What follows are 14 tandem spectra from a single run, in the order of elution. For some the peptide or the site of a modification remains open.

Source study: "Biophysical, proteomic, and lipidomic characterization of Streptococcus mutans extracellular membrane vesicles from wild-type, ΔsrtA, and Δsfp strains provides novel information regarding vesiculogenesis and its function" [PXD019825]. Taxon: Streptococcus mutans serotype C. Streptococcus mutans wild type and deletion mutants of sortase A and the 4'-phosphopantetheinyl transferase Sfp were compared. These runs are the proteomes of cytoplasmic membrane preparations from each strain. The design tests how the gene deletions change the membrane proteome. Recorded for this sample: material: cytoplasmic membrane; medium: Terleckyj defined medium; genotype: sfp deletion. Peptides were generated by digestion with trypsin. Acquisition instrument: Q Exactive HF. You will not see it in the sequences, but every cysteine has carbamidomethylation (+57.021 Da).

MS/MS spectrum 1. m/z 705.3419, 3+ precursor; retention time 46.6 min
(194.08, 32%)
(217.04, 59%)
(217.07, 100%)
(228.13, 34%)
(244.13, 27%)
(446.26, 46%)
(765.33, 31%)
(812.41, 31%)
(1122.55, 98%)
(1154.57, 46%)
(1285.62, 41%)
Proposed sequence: VQGSDVDKYYFTQHGLEK 90%
Modifications: none | Formula: C95H140N24O31 | Monoisotopic mass: 2113.0116 Da | Explained intensity: 51% | Bond coverage: 5 of 17 | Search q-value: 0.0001
Peaks accounted for: b2 at 228.13; DK internal at 244.13; y4 at 446.26; y7 at 812.41; y9 at 1122.55; y10 at 1285.62

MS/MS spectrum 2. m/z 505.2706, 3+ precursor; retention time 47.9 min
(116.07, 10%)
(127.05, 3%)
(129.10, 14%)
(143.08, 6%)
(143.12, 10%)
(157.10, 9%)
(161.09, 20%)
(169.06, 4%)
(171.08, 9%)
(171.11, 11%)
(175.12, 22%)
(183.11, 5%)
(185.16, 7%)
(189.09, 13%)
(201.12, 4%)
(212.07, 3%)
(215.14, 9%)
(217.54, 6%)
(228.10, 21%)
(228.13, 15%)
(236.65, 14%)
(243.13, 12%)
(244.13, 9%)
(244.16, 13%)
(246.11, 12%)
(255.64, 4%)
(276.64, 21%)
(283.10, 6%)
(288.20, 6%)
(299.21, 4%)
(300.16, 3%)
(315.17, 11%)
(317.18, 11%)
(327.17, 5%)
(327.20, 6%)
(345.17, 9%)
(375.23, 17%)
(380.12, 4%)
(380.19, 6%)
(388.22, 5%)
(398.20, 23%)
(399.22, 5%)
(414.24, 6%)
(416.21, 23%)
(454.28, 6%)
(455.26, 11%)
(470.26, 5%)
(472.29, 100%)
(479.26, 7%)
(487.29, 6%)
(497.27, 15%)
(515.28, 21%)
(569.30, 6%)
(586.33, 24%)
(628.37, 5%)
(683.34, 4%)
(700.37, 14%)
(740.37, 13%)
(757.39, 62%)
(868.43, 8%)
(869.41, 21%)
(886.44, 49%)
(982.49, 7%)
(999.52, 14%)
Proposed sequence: TSGVAVIEGNNPSLR 99%
Modifications: none | Formula: C63H108N20O23 | Monoisotopic mass: 1512.7896 Da | Explained intensity: 79% | Bond coverage: 12 of 14 | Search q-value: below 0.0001
Peaks accounted for: GV-CO internal at 129.10; VA-CO internal at 143.12; GV internal at 157.10; a2 at 161.09; b2-H2O at 171.08; VA internal at 171.11; y1 at 175.12; SL-H2O internal at 183.11; b2 at 189.09; SL internal at 201.12; IE-CO internal at 215.14; b3-H2O at 228.10; y4-NH3 2+ at 228.13; y4 2+ at 236.65; IE internal at 243.13; SGV internal at 244.13; b3 at 246.11; y2 at 288.20; IEG internal at 300.16; SGVA internal at 315.17; a4 at 317.18; b4-H2O at 327.17; GVAV internal at 327.20; b4 at 345.17; y3 at 375.23; a5 at 388.22; b5-H2O at 398.20; b5 at 416.21; y4-H2O at 454.28; y4-NH3 at 455.26; y4 at 472.29; a6 at 487.29; b6-H2O at 497.27; b6 at 515.28; y5-NH3 at 569.30; y5 at 586.33; b7 at 628.37; y6-NH3 at 683.34; y6 at 700.37; y7-NH3 at 740.37; y8-H2O at 868.43; y8-NH3 at 869.41; y8 at 886.44; y9-NH3 at 982.49; y9 at 999.52

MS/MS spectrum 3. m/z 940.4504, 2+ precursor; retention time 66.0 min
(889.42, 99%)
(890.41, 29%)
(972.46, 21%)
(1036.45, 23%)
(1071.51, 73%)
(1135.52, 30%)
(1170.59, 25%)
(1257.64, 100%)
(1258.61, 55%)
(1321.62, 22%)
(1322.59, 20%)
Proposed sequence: ASAETVSVVM[+15.9949]PYYGYAR 90%
Modifications: oxidation on M10 | Formula: C84H126N20O27S | Monoisotopic mass: 1878.8822 Da | Explained intensity: 44% | Bond coverage: 4 of 16 | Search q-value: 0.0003
Peaks accounted for: y7 at 889.42; y8-CH4SO at 972.46; y8 at 1036.45; y9 at 1135.52; y10-CH4SO at 1170.59; y11 at 1321.62

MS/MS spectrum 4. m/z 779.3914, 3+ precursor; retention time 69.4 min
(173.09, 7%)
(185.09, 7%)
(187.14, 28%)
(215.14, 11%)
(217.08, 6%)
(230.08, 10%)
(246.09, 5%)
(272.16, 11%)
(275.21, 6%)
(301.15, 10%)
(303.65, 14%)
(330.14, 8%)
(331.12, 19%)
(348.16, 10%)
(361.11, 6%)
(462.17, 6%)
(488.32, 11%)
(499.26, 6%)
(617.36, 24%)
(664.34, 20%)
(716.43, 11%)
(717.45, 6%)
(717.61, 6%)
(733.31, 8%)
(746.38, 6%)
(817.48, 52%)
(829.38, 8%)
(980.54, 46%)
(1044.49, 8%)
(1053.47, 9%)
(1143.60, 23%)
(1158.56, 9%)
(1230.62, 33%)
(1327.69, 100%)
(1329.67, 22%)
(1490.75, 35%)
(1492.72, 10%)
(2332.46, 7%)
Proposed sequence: ITDNMTGIYPSYYTVENVKK 90%
Modifications: none | Formula: C105H162N24O34S | Monoisotopic mass: 2335.1406 Da | Explained intensity: 76% | Bond coverage: 12 of 19 | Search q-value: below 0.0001
Peaks accounted for: PS internal at 185.09; a2 at 187.14; b2 at 215.14; DN internal at 230.08; NM internal at 246.09; TGI internal at 272.16; y2 at 275.21; TDN internal at 331.12; DNM internal at 361.11; y4 at 488.32; y5 at 617.36; y11 2+ at 664.34; y6 at 716.43; b7 at 733.31; y7 at 817.48; b8-NH3 at 829.38; y8 at 980.54; y9 at 1143.60; y10 at 1230.62; y11 at 1327.69; y12 at 1490.75

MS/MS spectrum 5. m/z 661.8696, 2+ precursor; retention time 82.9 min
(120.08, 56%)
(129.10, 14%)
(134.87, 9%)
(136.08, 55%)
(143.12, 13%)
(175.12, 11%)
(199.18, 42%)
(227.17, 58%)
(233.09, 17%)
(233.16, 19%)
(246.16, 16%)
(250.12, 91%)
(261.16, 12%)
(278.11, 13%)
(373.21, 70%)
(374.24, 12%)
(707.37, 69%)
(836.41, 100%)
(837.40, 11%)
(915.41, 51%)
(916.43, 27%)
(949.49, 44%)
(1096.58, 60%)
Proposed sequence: LLFLEGSSLTSR 90%
Modifications: none | Formula: C59H99N15O19 | Monoisotopic mass: 1321.7242 Da | Explained intensity: 56% | Bond coverage: 5 of 11 | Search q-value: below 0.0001
Peaks accounted for: imm F at 120.08; y1 at 175.12; a2 at 199.18; b2 at 227.17; LF-CO internal at 233.16; LF internal at 261.16; b3 at 374.24; y7 at 707.37; y8 at 836.41; y9 at 949.49; y10 at 1096.58

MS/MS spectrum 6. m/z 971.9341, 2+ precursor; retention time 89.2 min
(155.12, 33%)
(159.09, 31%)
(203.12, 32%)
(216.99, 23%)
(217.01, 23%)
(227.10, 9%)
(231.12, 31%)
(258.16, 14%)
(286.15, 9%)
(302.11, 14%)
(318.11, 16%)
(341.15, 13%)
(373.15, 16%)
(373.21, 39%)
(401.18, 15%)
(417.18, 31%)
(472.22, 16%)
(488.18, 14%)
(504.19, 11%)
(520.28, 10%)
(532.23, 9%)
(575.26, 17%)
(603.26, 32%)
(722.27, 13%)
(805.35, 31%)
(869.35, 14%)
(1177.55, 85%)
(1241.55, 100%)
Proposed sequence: VMADWVPDQM[+15.9949]YAFPEK 90%
Modifications: oxidation on M10 | Formula: C89H127N19O26S2 | Monoisotopic mass: 1941.8641 Da | Explained intensity: 77% | Bond coverage: 6 of 15 | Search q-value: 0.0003
Peaks accounted for: imm W at 159.09; a2 at 203.12; PE internal at 227.10; b2 at 231.12; WV-CO internal at 258.16; WV internal at 286.15; DW internal at 302.11; MAD internal at 318.11; PDQ internal at 341.15; ADW internal at 373.15; y3 at 373.21; DWV internal at 401.18; b4 at 417.18; ADWV internal at 472.22; PDQM[+15.9949] internal at 488.18; MADW internal at 504.19; y4 at 520.28; b5 at 603.26; y10-CH4SO at 1177.55; y10 at 1241.55

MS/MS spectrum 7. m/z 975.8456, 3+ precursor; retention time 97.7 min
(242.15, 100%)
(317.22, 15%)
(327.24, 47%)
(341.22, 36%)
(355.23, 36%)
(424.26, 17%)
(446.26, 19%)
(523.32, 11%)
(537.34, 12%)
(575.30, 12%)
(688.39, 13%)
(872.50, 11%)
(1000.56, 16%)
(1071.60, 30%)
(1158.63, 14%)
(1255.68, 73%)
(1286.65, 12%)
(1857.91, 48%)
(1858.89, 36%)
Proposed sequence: LGAIVTVNDGKPFDENPSAQALLEEGIK 90%
Modifications: none | Formula: C129H209N33O44 | Monoisotopic mass: 2924.5131 Da | Explained intensity: 86% | Bond coverage: 12 of 27 | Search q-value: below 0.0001
Peaks accounted for: b3 at 242.15; y3 at 317.22; a4 at 327.24; GAIV internal at 341.22; b4 at 355.23; y4 at 446.26; b6-H2O at 537.34; y5 at 575.30; y6 at 688.39; y8 at 872.50; y9 at 1000.56; y10 at 1071.60; y11 at 1158.63; y12 at 1255.68; y17 at 1857.91

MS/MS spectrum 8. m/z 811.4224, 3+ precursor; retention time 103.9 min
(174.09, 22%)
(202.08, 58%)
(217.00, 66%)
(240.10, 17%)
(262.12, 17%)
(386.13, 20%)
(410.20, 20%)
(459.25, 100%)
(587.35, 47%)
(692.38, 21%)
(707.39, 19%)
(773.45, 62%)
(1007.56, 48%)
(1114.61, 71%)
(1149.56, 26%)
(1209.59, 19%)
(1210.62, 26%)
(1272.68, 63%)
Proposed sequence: [-17.0265]-QQLGLDEVLLMPEYKPPHVDK 60%
Peaks accounted for: b2 at 240.10; b4 at 410.20; y6 at 692.38

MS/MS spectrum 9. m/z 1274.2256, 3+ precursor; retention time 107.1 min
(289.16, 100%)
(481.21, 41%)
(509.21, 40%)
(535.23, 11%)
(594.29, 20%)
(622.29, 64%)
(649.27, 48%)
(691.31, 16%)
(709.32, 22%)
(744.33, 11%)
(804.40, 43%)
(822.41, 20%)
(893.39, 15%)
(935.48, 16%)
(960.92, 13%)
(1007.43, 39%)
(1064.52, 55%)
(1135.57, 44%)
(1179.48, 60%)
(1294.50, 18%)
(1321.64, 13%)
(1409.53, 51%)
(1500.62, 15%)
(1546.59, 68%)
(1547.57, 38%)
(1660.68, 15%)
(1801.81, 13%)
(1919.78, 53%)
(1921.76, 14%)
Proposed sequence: AANDHLSILEAWSYNDTPYLHDDGDNMINMDNR 99%
Modifications: none | Formula: C162H238N46O58S2 | Monoisotopic mass: 3819.6530 Da | Explained intensity: 89% | Bond coverage: 18 of 32 | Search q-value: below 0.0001
Peaks accounted for: y2 at 289.16; a5 at 481.21; b5 at 509.21; y4 at 535.23; a6 at 594.29; b6 at 622.29; y5 at 649.27; b7-H2O at 691.31; b7 at 709.32; y6-H2O at 744.33; b8-H2O at 804.40; b8 at 822.41; y7 at 893.39; b9 at 935.48; y8 at 1007.43; b10 at 1064.52; b11 at 1135.57; y10 at 1179.48; y11 at 1294.50; b12 at 1321.64; y12 at 1409.53; y13 at 1546.59; y16 at 1919.78

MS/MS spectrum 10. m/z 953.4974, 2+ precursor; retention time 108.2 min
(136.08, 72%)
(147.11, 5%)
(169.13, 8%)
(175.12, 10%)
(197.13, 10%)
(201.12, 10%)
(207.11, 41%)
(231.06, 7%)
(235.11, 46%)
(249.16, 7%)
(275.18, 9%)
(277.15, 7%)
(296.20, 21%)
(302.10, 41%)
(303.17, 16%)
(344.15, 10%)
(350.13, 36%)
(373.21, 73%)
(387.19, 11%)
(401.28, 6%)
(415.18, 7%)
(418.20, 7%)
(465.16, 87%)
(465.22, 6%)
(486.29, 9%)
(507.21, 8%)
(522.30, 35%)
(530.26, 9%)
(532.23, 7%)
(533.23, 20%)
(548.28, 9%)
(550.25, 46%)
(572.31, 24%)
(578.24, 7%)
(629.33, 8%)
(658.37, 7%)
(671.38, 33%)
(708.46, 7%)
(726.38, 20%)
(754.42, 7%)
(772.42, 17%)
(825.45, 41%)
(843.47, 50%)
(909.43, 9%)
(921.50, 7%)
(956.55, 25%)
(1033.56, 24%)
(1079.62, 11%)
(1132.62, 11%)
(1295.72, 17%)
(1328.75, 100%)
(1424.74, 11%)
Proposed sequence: YADDIPVVFEVTAIPEK 99%
Modifications: none | Formula: C89H136N18O28 | Monoisotopic mass: 1904.9771 Da | Explained intensity: 61% | Bond coverage: 10 of 16 | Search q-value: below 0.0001
Peaks accounted for: imm Y at 136.08; y1 at 147.11; PV-CO internal at 169.13; PV internal at 197.13; VT internal at 201.12; a2 at 207.11; DD internal at 231.06; b2 at 235.11; PVV internal at 296.20; ADD internal at 302.10; DDI internal at 344.15; b3 at 350.13; y3 at 373.21; ADDI internal at 415.18; b4 at 465.16; y4 at 486.29; PVVFE internal at 572.31; b5 at 578.24; y6 at 658.37; PVVFEV internal at 671.38; y9 at 1033.56; y10 at 1132.62; y12 at 1328.75

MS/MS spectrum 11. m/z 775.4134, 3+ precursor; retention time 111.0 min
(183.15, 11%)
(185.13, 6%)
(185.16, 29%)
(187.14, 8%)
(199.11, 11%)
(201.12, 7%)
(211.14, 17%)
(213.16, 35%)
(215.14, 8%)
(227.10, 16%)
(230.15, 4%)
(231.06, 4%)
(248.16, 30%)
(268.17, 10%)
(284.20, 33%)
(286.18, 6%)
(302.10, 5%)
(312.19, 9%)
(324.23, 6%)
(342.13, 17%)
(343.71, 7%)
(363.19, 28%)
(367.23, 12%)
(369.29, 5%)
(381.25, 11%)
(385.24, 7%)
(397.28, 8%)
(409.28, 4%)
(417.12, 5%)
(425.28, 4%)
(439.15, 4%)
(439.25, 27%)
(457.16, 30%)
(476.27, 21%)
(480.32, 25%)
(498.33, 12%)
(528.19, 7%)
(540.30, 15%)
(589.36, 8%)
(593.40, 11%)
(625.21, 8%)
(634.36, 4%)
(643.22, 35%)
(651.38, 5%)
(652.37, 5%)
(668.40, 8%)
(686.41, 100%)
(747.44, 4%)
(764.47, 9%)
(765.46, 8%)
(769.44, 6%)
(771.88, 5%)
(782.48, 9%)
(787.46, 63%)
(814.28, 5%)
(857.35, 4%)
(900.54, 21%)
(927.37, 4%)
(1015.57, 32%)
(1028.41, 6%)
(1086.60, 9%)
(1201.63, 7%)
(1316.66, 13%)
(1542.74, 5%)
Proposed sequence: VLALTIGNPEDDADITPLIDTK 99%
Modifications: none | Formula: C102H170N24O37 | Monoisotopic mass: 2323.2159 Da | Explained intensity: 89% | Bond coverage: 16 of 21 | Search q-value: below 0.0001
Peaks accounted for: PL-CO internal at 183.15; LA internal at 185.13; a2 at 185.16; LT-CO internal at 187.14; TP internal at 199.11; PL internal at 211.14; b2 at 213.16; LT internal at 215.14; PE internal at 227.10; y2-H2O at 230.15; DD internal at 231.06; y2 at 248.16; b3 at 284.20; y5-H2O 2+ at 286.18; DDA internal at 302.10; ITP internal at 312.19; PLI internal at 324.23; PED internal at 342.13; y6 2+ at 343.71; y3 at 363.19; a4 at 369.29; LTIG internal at 385.24; b4 at 397.28; DDAD internal at 417.12; ITPL internal at 425.28; PLID internal at 439.25; PEDD internal at 457.16; y4 at 476.27; b5-H2O at 480.32; b5 at 498.33; PEDDA internal at 528.19; PLIDT internal at 540.30; y5 at 589.36; b6-H2O at 593.40; PEDDAD internal at 643.22; y6-H2O at 668.40; y6 at 686.41; b8-H2O at 764.47; y7-H2O at 769.44; y14 2+ at 771.88; b8 at 782.48; y7 at 787.46; y8 at 900.54; y9 at 1015.57; y10 at 1086.60; y11 at 1201.63; y12 at 1316.66; y14 at 1542.74

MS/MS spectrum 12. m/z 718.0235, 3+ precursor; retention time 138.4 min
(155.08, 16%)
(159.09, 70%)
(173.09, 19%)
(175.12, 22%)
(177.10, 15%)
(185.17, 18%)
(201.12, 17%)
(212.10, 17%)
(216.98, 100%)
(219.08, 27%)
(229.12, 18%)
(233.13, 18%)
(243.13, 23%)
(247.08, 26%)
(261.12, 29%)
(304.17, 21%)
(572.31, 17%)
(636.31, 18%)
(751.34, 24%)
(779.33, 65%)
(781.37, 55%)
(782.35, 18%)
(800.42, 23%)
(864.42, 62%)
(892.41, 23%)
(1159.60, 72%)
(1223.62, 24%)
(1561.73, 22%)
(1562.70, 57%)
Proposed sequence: DMLEVLDIPYVIDTNM[+15.9949]VR 90%
Modifications: oxidation on M16 | Formula: C94H154N22O31S2 | Monoisotopic mass: 2151.0592 Da | Explained intensity: 24% | Bond coverage: 6 of 17 | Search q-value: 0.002
Peaks accounted for: y1 at 175.12; a2 at 219.08; b2 at 247.08; y5 at 636.31; y6 at 751.34; y7-CH4SO at 800.42; y7 at 864.42; y10 at 1223.62

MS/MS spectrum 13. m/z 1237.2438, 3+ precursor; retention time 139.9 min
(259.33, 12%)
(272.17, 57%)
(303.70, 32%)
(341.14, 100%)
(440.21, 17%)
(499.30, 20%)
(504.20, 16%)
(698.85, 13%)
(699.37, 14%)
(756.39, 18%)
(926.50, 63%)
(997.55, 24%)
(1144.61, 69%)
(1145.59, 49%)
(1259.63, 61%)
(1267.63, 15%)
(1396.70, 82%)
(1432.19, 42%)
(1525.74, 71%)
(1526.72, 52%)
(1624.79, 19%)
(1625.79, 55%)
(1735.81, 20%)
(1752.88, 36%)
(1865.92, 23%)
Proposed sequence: VPQDYMNSNQFDEYLIQVEHDFAGLQEQVPR 90%
Modifications: none | Formula: C164H241N43O54S | Monoisotopic mass: 3708.7155 Da | Explained intensity: 72% | Bond coverage: 13 of 30 | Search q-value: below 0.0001
Peaks accounted for: y2 at 272.17; PQD internal at 341.14; b4 at 440.21; y4 at 499.30; PQDY internal at 504.20; y12 2+ at 698.85; y6 at 756.39; y8 at 926.50; y9 at 997.55; y10 at 1144.61; y11 at 1259.63; y12 at 1396.70; y13 at 1525.74; y14 at 1624.79; y15-NH3 at 1735.81; y15 at 1752.88; y16 at 1865.92

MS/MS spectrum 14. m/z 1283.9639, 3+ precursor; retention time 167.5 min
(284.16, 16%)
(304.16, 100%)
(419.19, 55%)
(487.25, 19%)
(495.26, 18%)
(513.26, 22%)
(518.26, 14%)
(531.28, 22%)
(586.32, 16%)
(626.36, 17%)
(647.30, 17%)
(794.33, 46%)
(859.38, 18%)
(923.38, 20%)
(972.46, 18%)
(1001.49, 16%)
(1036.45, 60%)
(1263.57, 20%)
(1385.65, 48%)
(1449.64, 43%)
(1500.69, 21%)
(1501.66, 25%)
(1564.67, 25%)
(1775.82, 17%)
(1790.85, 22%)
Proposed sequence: STLSAAIMGNPIFEVTQGEILLDGENILEM[+15.9949]EVDER 90%
Modifications: oxidation on M30 | Formula: C165H269N41O60S2 | Monoisotopic mass: 3848.8700 Da | Explained intensity: 87% | Bond coverage: 12 of 34 | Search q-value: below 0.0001
Peaks accounted for: b3-H2O at 284.16; y2 at 304.16; y3 at 419.19; PIFE internal at 487.25; b6-H2O at 513.26; y4 at 518.26; b6 at 531.28; b7-H2O at 626.36; y5 at 647.30; y6 at 794.33; y7-CH4SO at 859.38; y7 at 923.38; y8-CH4SO at 972.46; y8 at 1036.45; y10 at 1263.57; y12-CH4SO at 1385.65; y12 at 1449.64; y13-CH4SO at 1500.69; y13 at 1564.67; y15 at 1790.85